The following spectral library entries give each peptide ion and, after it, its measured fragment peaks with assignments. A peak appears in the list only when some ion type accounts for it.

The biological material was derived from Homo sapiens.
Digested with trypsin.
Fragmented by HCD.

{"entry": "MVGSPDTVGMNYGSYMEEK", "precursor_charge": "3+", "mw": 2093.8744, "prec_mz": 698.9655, "mz": [102.055, 104.053, 129.102, 136.076, 147.113, 161.074, 189.069, 203.121, 213.086, 218.095, 221.092, 231.116, 233.094, 246.090, 250.119, 258.144, 261.090, 276.154, 278.113, 288.136, 290.112, 296.125, 303.112, 308.123, 314.134, 347.175, 375.169, 387.187, 390.135, 405.198, 413.201, 470.227, 536.239, 587.248, 601.266, 670.289, 688.293, 769.353, 786.331, 787.354, 826.367, 843.354, 957.425, 975.423, 1006.419, 1089.476, 1103.433, 1120.452, 1291.515, 1308.510], "intensity": [2.9, 53.9, 7.5, 100.0, 3.6, 9.5, 7.7, 82.8, 16.6, 3.2, 3.1, 29.6, 2.6, 8.2, 15.2, 10.5, 3.1, 12.7, 3.1, 4.3, 6.8, 15.8, 9.4, 3.8, 16.9, 6.9, 11.3, 12.3, 3.7, 9.1, 3.2, 3.3, 17.0, 3.5, 7.3, 18.2, 19.3, 9.7, 15.6, 12.5, 14.2, 65.1, 4.4, 6.8, 23.3, 7.0, 11.9, 12.3, 13.7, 17.9], "label": ["immonium E", "immonium M", "y1-H2O", "immonium Y", "y1", "int GM-CO", "int GM", "a2", "int PD", "int MN-CO", "int YG", "b2", "int ME-CO", "int MN", "int NY-CO", "y2-H2O", "int ME", "y2", "int NY", "b3", "int YGS-H2O", "int PDT-H2O", "int GMN", "int YGS", "int PDT", "a4", "b4", "y3-H2O", "int MEE", "y3", "int PDTV", "int PDTVG", "y4", "b6", "int PDTVGM", "b7-H2O", "b7", "b8-H2O", "y6", "b8", "b9-H2O", "y7", "b10-H2O", "b10", "y8", "b11", "y9-NH3", "y9", "y11-NH3", "y11"]}
ID confidence: almost certain

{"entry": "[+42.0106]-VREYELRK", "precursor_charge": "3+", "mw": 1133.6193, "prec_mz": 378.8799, "mz": [102.055, 114.091, 129.102, 130.086, 136.076, 147.112, 298.187, 303.213, 399.233, 416.298, 427.230, 527.334, 545.340, 562.298, 590.291, 708.409, 719.331], "intensity": [49.3, 61.1, 18.0, 9.7, 100.0, 12.0, 7.4, 16.6, 21.4, 58.6, 48.1, 12.2, 40.5, 16.9, 28.4, 10.0, 12.9], "label": ["immonium E", "a1", "y1-H2O", "y1-NH3", "immonium Y", "y1", "b2", "y2", "a3", "y3", "b3", "y4-H2O", "y4", "a4", "b4", "y5", "b5"]}
ID confidence: almost certain

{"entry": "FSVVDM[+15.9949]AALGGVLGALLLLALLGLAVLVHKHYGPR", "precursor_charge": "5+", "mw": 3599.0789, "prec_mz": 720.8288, "mz": [120.082, 171.114, 175.121, 185.129, 199.182, 214.121, 227.177, 235.110, 242.152, 284.201, 298.214, 316.169, 327.203, 334.179, 355.237, 411.301, 603.350, 629.321, 638.872, 695.310, 695.423, 723.924, 757.425, 766.352, 780.467, 819.375, 837.011, 837.392, 872.529, 894.472, 929.075, 985.612, 993.543, 1042.160, 1064.520, 1106.634, 1134.218, 1162.731, 1205.708], "intensity": [3.3, 5.4, 2.4, 3.5, 6.1, 5.8, 6.2, 3.7, 27.5, 2.6, 10.8, 5.8, 4.8, 3.3, 27.6, 5.4, 4.7, 15.0, 12.2, 6.1, 13.3, 100.0, 5.2, 17.4, 38.3, 13.4, 34.6, 7.7, 65.4, 21.0, 59.6, 60.6, 4.3, 41.7, 21.3, 6.7, 4.7, 21.0, 4.5], "label": ["immonium F", "int LG", "y1", "int AL", "int LL-CO", "int GGV", "int LL", "b2", "int ALG", "int LLG", "int ALL", "b3-H2O", "int LGGV", "b3", "int LGAL", "int ALLL", "y10++", "y5", "y11++", "b6", "y12++", "y13++", "y6", "b7", "y14++", "b8-H2O", "y15++", "b8", "y16++", "y7", "y17++", "y18++", "y8", "y19++", "b11", "y9", "y21++", "y22++", "y10"]}
ID confidence: almost certain

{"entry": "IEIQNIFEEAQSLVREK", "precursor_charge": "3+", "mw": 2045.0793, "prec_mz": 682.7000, "mz": [120.082, 129.104, 130.066, 147.114, 215.141, 225.125, 243.135, 356.194, 432.258, 531.330, 668.349, 724.895, 731.449, 781.919, 836.936, 837.439, 845.951, 859.501, 902.494, 930.531, 958.511, 967.006, 1059.579, 1188.629, 1335.702, 1562.842], "intensity": [38.7, 49.7, 8.1, 22.8, 100.0, 17.1, 91.4, 26.8, 21.6, 7.6, 44.3, 20.1, 35.9, 47.9, 16.7, 39.1, 38.6, 23.1, 66.0, 19.5, 16.4, 31.7, 22.1, 21.7, 48.7, 6.9], "label": ["immonium F", "y1-H2O", "y2-NH3++", "y1", "a2", "b2-H2O", "b2", "int IQN", "y3", "y4", "y11++", "y12++", "y6", "y13++", "y14-H2O++", "y14-NH3++", "y14++", "y7", "y15++", "y8", "y16-NH3++", "y16++", "y9", "y10", "y11", "y13"]}
ID confidence: highly likely

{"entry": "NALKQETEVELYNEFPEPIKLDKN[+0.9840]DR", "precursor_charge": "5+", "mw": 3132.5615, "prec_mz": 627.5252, "mz": [101.071, 102.055, 120.081, 136.076, 157.133, 158.092, 175.119, 183.149, 185.128, 186.087, 199.108, 201.123, 211.143, 215.139, 216.098, 226.082, 227.102, 229.118, 243.134, 244.092, 278.113, 290.145, 299.171, 407.154, 442.576, 445.244, 507.270, 533.270, 550.309, 571.787, 605.828, 648.288, 663.356, 736.892, 737.392, 761.378, 801.408, 831.396, 858.433, 889.474, 914.465, 1013.535, 1099.615, 1142.568, 1325.696], "intensity": [6.2, 38.5, 100.0, 83.2, 6.9, 14.7, 30.7, 14.4, 11.8, 13.5, 17.8, 30.6, 6.5, 16.8, 5.7, 8.1, 20.0, 21.2, 8.5, 14.4, 10.7, 32.2, 7.4, 6.8, 9.0, 6.6, 6.7, 14.0, 45.2, 8.8, 6.9, 7.4, 44.5, 13.4, 13.4, 18.4, 5.4, 5.5, 9.4, 17.7, 11.8, 11.4, 20.3, 8.5, 6.6], "label": ["immonium Q", "immonium E", "immonium F", "immonium Y", "int AL-CO", "a2", "y1", "int PI-CO", "int AL", "b2", "int PE-CO", "int EV-CO", "int PI", "int EL-CO", "int NE-CO", "int NE-H2O", "int PE", "int EV", "int EL", "int NE", "int YN", "y2", "b3", "int YNE", "y11+++", "y7++", "b9++", "y4", "y9++", "b10++", "y10-H2O++", "y5", "y11++", "y12++", "y12++ M+1", "y6", "y13++", "b14++", "y14++", "y7", "b8", "b9", "y9", "b10", "y11"]}
ID confidence: almost certain